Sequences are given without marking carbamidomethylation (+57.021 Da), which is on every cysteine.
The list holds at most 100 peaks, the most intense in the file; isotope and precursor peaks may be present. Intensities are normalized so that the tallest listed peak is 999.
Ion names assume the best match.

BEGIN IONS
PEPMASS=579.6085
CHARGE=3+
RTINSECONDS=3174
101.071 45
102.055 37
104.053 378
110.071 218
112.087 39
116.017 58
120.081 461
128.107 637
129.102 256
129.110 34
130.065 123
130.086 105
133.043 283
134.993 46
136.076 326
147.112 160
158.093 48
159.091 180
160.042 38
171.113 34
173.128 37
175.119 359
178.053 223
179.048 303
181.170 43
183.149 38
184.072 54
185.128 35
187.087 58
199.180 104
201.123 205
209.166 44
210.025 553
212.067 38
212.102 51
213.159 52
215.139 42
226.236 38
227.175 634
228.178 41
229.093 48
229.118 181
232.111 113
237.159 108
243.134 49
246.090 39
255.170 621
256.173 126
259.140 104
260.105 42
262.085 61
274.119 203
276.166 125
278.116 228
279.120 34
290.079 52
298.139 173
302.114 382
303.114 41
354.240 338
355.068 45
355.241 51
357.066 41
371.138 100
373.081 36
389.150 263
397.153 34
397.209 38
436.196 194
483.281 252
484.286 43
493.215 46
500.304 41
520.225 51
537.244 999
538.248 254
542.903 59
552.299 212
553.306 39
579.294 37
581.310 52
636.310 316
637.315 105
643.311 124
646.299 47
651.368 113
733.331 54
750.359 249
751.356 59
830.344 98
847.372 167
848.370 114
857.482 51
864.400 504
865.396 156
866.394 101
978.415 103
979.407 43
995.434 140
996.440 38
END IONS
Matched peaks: y1 +R 175.119, y2 +T 276.166, y3 +C 436.196, y4 +T 537.244, y5 +V 636.310, y6 +N 750.359, y7 +N 864.400, y8 +M 995.434, b2 +(ac)-LV 255.170, b3 +V 354.240, b4 +E 483.281, b5 +C 643.311, y1-NH3 158.093, y2-NH3 259.140, y6-NH3 733.331, y7-NH3 847.372, y8-NH3 978.415, b2-H2O 237.159, a1 128.107, a2 227.175, internal VT-CO 173.128, internal VT 201.123, internal NN 229.093, internal VE 229.118, internal CV-CO 232.111, internal MN 246.090, internal CV 260.105, internal TC 262.085, internal EC 290.079, internal VEC-H2O 371.138, internal VEC 389.150, immonium E 102.055, immonium M 104.053, immonium R-NH3 112.087, immonium C(cam) 133.043, a1 isotope 129.110, a2 isotope 228.178, b2 isotope 256.173, b3 isotope 355.241, b4 isotope 484.286, y4 isotope 538.248, y5 isotope 637.315, y6 isotope 751.356, y7-NH3 isotope 848.370, y7 isotope 865.396, y7 2nd isotope 866.394, y8 isotope 996.440
Peptide matches: {"(ac)-LVVECVMNNVTCTR": 0.99}
Mods: acetylation on the N-terminus | Elemental formula: C70H121N21O24S3 | Calculated mass: 1735.8055 Da | Precursor error: -1.1 ppm | Share of listed intensity explained: 61% | Backbone bonds with an ion: 12 of 13 | Protein match: Fatty acid-binding protein 5 (FABP5, Q01469) | Order not fixed by the main ion series: L1-V2

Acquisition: Sample organism: Homo sapiens. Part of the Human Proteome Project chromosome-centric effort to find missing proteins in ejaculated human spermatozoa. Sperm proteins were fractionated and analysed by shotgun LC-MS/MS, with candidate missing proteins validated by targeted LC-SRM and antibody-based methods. Sample details: material: ejaculated spermatozoa. The protease used was trypsin. Which fragmentation method? HCD.